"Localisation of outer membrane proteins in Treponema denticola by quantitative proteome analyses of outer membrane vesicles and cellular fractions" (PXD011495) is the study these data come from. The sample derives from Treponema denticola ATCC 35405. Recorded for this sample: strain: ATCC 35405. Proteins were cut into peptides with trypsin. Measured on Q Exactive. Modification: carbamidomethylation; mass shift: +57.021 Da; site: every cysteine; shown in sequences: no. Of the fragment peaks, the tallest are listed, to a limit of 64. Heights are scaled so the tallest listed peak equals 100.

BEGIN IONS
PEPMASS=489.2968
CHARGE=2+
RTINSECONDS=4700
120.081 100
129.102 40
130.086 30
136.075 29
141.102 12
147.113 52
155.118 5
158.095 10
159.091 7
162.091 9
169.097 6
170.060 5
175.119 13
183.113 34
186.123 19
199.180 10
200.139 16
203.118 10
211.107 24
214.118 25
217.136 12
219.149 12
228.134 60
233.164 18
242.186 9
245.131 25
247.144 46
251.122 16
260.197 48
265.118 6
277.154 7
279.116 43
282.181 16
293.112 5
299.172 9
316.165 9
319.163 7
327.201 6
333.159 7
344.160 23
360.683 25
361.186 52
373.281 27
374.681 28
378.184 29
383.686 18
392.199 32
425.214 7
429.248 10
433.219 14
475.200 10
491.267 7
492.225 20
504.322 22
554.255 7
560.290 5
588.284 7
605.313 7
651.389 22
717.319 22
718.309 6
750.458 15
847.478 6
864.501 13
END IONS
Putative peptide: INVFMLLK
Confidence: very strong
Modifications: none; Elemental formula: C47H80N10O10S; Calculated monoisotopic mass: 976.5780 Da; Backbone bonds with an ion: 7 of 7; Measured neutral mass: 976.579 Da; Order taken from the database: none
Peaks accounted for: {"120.081": "imm. F", "129.102": "y1-H2O", "130.086": "y1-NH3", "147.113": "y1", "200.139": "a2", "211.107": "b2-NH3", "228.134": "b2", "242.186": "y2-H2O", "260.197": "y2", "327.201": "b3", "361.186": "internal NVF", "373.281": "y3", "378.184": "internal VFM", "392.199": "internal FML", "491.267": "internal VFML", "492.225": "internal NVFM", "504.322": "y4", "588.284": "b5-NH3", "605.313": "b5", "651.389": "y5", "750.458": "y6", "847.478": "y7-NH3", "864.501": "y7"}